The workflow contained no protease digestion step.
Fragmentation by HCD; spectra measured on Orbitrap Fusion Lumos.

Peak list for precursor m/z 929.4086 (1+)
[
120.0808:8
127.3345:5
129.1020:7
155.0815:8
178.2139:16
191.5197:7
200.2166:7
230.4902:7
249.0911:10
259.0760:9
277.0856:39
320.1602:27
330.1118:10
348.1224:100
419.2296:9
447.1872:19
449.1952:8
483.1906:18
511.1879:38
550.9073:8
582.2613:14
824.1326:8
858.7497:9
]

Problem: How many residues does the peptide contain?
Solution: Residue count: 8.

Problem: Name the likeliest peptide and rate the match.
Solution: {"M(+15.99)EAYVPGF": 0.99}

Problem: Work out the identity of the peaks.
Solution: 120.08: immonium F, 155.08: int PG, 249.09: a2, 277.09: b2, 320.16: y3, 348.12: b3, 419.23: y4, 447.19: b4-CH4SO, 483.19: a4, 511.19: b4